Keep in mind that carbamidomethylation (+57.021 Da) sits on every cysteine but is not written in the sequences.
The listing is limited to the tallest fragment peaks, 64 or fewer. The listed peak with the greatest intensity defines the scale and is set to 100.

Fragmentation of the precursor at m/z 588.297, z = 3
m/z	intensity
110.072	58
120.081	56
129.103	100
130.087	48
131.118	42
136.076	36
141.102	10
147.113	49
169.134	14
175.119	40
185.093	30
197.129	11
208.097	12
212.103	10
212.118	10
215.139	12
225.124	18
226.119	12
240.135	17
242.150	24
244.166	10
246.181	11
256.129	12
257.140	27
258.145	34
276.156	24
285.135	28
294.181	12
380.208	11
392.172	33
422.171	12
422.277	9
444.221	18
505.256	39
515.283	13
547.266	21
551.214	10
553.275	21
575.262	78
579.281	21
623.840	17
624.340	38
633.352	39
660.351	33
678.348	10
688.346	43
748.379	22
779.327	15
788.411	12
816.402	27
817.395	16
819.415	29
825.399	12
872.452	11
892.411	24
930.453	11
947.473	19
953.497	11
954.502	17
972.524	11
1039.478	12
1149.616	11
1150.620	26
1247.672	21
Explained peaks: 175.119 (y1 +R), 392.172 (y3 +GC), 505.256 (y4 +L), 633.352 (y5 +K), 748.379 (y6 +D), 819.415 (y7 +A), 947.473 (y8 +Q), 444.221 (b4), 575.262 (b5 +M), 688.346 (b6 +L), 816.402 (b7 +Q), 930.453 (y8-NH3), 547.266 (a5), 660.351 (a6), 788.411 (a7)
Top hit: RAESMLQQADKLGCR (99%)
Matched intensity: 30% | Protein: Plastin-3 (Pls3, Q99K51) | Location: 336-350
Further peaks fit a co-eluting peptide: IQTTAPPVKESSFVEK [z=3] - 147.113 (y1), 242.150 (b2), 276.156 (y2), 515.283 (b5), 825.399 (y7), 953.497 (y8), 1149.616 (y10)

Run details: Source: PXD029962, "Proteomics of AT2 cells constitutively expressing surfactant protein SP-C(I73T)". The sample analysed here came from Mus musculus. Sample conditions: strain: C57BL/6J; material: isolated lung alveolar type 2 cells; genotype: Sftpc I73T knock-in with Emc3 deletion in AT2 cells (I73T/CreERT;Emc3 flox/flox). Peptides were produced with trypsin as the protease. Acquisition: HCD on Q Exactive HF.